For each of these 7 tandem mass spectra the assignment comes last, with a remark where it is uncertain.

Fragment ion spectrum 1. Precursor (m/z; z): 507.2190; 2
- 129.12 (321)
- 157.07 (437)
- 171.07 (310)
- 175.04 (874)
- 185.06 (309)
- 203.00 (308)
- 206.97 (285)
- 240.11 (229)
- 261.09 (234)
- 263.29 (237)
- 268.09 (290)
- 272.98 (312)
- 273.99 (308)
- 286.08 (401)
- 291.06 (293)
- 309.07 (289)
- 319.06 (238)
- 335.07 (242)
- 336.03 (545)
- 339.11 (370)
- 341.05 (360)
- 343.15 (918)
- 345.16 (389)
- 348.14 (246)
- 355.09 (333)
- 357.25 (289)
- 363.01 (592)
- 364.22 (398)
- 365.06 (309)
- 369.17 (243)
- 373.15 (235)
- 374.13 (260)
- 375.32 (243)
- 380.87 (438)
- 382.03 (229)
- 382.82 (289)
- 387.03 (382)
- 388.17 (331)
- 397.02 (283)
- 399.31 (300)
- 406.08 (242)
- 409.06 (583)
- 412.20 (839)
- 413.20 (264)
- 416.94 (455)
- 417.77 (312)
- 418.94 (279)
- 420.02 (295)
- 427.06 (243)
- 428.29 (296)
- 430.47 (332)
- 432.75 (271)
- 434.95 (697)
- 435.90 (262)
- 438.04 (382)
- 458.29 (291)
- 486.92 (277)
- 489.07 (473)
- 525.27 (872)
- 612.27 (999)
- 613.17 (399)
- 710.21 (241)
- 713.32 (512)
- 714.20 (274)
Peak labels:
  157.07 y1-H2O
  175.04 y1 or a2
  185.06 b2-H2O
  203.00 b2
  286.08 b3-H2O
  343.15 y3
  373.15 b4-H2O
  412.20 y4-H3PO4
  413.20 y4-H3PO4 isotope
  458.29 precursor-H3PO4(2+)
  525.27 y5-H3PO4
  612.27 y6-H3PO4
  613.17 y6-H3PO4 isotope
  710.21 y6
  713.32 y7-H3PO4
  714.20 y7-H3PO4 isotope
Peptide call: DSTSLS[Phospho]PAR [0.95]
Theoretical neutral mass: 1012.4227 Da
Precursor error: +0.8 ppm
Explained intensity: 34%
Protein's organism: Mus musculus
Precursor neutral mass: 1012.423 Da
Order not fixed by the main ion series: D1-S2, S4-S6, P7-R9

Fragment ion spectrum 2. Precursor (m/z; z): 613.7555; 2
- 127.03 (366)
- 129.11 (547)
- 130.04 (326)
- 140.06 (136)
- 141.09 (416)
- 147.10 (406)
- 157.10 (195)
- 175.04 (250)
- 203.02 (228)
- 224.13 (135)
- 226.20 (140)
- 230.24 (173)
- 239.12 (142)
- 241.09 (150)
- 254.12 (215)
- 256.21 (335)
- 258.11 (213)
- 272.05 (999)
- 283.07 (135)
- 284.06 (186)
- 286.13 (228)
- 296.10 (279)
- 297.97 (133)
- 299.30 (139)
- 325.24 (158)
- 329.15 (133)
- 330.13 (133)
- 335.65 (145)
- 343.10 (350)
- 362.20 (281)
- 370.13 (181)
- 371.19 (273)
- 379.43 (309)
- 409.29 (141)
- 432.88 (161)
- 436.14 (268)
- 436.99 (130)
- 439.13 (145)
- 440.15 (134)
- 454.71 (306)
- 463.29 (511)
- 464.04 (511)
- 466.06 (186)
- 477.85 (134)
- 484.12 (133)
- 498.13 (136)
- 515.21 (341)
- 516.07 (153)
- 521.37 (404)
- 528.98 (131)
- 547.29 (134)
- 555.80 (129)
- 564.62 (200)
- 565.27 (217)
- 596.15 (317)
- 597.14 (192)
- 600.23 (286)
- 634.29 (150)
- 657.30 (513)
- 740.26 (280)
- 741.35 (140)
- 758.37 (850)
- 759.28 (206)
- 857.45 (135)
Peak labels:
  129.11 y1-H2O
  147.10 y1
  175.04 a2
  203.02 b2
  258.11 y2-NH3
  272.05 b3-H3PO4
  329.15 y6(2+)
  362.20 y3
  370.13 b3
  371.19 b4-H3PO4
  463.29 y4
  521.37 y10-H3PO4(2+)
  600.23 y5
  657.30 y6
  758.37 y7
  759.28 y7 isotope
  857.45 y8
Peptide call: SDS[Phospho]VTGHTSQK [0.95]
Theoretical neutral mass: 1225.4976 Da
Precursor error: -0.9 ppm
Explained intensity: 40%
Protein's organism: Mus musculus
Precursor neutral mass: 1225.496 Da
Order not fixed by the main ion series: S1-D2, S9-Q10

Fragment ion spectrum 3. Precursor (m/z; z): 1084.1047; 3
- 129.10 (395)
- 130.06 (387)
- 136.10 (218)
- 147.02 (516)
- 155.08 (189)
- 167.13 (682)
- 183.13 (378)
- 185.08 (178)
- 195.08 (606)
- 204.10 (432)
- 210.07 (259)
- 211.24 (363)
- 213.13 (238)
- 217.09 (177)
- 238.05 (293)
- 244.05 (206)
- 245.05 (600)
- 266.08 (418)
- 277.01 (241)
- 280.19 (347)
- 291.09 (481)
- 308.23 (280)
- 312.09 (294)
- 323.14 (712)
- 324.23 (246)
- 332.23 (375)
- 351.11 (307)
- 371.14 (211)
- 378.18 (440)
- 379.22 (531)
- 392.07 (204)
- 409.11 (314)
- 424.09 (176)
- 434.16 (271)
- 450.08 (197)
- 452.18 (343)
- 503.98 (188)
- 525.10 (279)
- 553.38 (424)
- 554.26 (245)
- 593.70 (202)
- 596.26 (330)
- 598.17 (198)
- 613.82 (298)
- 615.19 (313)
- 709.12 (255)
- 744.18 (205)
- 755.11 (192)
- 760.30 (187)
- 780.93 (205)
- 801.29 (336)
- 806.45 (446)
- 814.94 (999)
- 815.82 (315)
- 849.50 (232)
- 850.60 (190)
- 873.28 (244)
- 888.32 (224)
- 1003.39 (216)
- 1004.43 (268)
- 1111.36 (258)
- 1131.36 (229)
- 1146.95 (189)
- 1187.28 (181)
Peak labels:
  129.10 y1-H2O
  136.10 Imm-Y
  147.02 y1
  204.10 y2
  238.05 b3-H3PO4
  291.09 y3
  351.11 b4-H3PO4
  378.18 y4
  452.18 b5-H3PO4
  525.10 y5
  596.26 y6
  849.50 y16-H3PO4(2+)
  888.32 y8
  1003.39 y9
  1111.36 b11-H3PO4
  1131.36 y10
Peptide call: AS[Phospho]PITNDGEDEFVPS[Phospho]DGLDKDEYAFSSGK [0.85]; ASPIT[Phospho]NDGEDEFVPS[Phospho]DGLDKDEYAFSSGK [0.10]
The peaks do not settle the modification site.
Theoretical neutral mass: 3249.2952 Da
Precursor error: -0.9 ppm
Explained intensity: 26%
Protein's organism: Mus musculus
Precursor neutral mass: 3249.292 Da
Order not fixed by the main ion series: A1-D19, E22-Y23

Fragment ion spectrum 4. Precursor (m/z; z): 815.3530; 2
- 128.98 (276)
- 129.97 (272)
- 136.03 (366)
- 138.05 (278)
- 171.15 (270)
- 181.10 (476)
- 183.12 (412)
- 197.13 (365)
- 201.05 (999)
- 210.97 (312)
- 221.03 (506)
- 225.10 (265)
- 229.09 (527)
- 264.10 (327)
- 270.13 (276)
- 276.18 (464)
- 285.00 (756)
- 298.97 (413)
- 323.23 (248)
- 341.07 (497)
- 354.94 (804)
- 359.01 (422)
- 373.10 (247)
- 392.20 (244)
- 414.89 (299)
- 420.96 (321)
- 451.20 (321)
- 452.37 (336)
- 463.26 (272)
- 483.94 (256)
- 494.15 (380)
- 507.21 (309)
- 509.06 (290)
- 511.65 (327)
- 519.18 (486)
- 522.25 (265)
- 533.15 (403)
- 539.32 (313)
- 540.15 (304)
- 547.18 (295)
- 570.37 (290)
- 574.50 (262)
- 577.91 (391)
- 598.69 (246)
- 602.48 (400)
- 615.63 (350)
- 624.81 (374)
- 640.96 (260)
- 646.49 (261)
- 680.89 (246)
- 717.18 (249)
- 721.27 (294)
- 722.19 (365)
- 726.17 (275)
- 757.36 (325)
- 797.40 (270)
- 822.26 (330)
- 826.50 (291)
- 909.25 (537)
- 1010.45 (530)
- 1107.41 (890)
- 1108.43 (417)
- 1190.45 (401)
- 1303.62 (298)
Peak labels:
  201.05 a2
  210.97 b2-H2O
  229.09 b2
  276.18 y2
  519.18 y4
  522.25 b5-H3PO4
  721.27 y6 or b6
  822.26 y7
  909.25 y8
  1010.45 y9
  1107.41 y10
  1108.43 y10 isotope
  1190.45 y11-H3PO4
  1303.62 y12-H3PO4
Peptide call: EVLT[Phospho]PTSTSDNETR [0.99]
Theoretical neutral mass: 1628.6931 Da
Precursor error: -1.0 ppm
Explained intensity: 28%
Protein's organism: Mus musculus
Precursor neutral mass: 1628.691 Da
Order not fixed by the main ion series: E1-V2, L3-T4, T8-D10, N11-E12, T13-R14

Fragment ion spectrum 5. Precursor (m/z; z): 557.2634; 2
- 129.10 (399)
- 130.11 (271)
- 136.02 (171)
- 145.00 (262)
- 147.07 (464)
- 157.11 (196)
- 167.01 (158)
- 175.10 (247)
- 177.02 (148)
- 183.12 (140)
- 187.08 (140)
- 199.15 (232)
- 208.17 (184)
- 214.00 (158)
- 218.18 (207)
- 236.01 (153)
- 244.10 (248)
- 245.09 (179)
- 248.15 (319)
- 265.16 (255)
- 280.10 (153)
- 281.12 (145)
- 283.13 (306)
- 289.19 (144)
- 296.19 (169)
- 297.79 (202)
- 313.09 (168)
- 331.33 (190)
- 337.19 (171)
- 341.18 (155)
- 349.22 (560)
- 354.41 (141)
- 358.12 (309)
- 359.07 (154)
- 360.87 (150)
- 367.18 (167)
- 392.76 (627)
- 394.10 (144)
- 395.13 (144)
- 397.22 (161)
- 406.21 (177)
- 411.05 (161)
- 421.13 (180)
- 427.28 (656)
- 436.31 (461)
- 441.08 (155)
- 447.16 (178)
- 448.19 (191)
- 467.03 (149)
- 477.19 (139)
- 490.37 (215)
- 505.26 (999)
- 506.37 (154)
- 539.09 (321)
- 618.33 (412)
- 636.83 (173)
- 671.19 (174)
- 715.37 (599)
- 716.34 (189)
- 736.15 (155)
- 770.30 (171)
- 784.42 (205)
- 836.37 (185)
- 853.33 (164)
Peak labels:
  129.10 y1-H2O
  145.00 b2
  147.07 y1
  214.00 b3-H2O
  248.15 y2
  349.22 y3
  358.12 y7(2+)
  392.76 y8-H3PO4(2+)
  436.31 y9-H3PO4(2+)
  448.19 y4
  505.26 y5
  506.37 y5 isotope
  618.33 y6
  715.37 y7
  716.34 y7 isotope
  784.42 y8-H3PO4
Peptide call: GSSS[Phospho]PLGVTTK [0.90]; GSS[Phospho]SPLGVTTK [0.10]
The peaks do not settle the modification site.
Theoretical neutral mass: 1112.5115 Da
Precursor error: +0.7 ppm
Explained intensity: 41%
Protein's organism: Mus musculus
Precursor neutral mass: 1112.512 Da
Order not fixed by the main ion series: G1-S2, S3-S4

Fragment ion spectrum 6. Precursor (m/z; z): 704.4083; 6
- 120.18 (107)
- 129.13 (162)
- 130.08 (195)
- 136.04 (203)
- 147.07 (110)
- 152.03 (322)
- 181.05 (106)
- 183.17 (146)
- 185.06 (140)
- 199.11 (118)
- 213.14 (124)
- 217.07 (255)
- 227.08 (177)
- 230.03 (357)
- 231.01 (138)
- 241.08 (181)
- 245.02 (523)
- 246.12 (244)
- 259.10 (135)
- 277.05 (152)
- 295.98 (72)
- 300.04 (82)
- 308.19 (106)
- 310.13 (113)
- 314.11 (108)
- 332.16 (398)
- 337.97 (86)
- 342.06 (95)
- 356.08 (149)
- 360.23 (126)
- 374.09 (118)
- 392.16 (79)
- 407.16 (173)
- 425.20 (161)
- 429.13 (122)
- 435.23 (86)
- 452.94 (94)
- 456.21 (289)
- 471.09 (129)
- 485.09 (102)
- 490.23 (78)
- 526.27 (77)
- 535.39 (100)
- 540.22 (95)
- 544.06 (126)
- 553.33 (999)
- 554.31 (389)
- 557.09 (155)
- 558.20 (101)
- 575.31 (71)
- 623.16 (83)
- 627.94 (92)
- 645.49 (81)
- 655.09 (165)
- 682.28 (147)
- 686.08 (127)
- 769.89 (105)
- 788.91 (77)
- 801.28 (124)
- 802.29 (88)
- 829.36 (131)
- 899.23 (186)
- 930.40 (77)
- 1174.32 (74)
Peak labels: none made
Peptide call: no peptide assigned
Precursor neutral mass: 4220.406 Da

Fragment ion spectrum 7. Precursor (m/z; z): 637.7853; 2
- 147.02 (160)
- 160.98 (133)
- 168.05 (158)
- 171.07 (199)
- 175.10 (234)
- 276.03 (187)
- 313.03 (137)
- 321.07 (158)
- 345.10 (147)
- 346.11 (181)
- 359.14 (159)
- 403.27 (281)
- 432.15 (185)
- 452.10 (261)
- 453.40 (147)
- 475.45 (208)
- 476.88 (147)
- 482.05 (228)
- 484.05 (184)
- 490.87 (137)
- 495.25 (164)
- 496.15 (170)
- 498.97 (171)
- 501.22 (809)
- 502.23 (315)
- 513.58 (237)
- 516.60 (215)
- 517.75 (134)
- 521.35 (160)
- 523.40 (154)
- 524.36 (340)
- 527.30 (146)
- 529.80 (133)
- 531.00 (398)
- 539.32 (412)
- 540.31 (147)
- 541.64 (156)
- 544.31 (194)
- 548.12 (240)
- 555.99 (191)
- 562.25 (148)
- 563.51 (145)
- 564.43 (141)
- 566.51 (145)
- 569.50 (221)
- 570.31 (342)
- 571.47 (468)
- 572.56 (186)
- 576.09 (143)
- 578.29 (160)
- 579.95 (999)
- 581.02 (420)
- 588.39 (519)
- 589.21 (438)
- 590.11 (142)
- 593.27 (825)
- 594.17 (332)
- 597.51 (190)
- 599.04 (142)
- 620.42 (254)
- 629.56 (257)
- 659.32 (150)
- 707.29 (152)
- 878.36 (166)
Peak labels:
  168.05 b2-H2O
  175.10 y1
  276.03 y2
  403.27 y7(2+)
  452.10 b5-H2O
  501.22 y5
  502.23 y5 isotope
  570.31 y6-H3PO4
  588.39 precursor-H3PO4(2+)
  707.29 y7-H3PO4
  878.36 y9-H3PO4
Peptide call: QGLGNHS[Phospho]PGATR [0.99]
Theoretical neutral mass: 1273.5565 Da
Precursor error: -0.3 ppm
Explained intensity: 22%
Protein's organism: Mus musculus
Precursor neutral mass: 1273.556 Da
Order not fixed by the main ion series: Q1-N5, H6-S7, P8-A10

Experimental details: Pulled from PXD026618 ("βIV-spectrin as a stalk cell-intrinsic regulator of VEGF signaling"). Organism: Mus musculus. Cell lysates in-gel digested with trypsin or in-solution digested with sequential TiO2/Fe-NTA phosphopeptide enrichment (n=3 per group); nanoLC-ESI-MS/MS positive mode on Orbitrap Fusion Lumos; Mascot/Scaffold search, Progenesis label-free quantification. Spectrometer: Orbitrap Fusion Lumos. Low-resolution MS/MS; allow 0.5 m/z on fragment masses.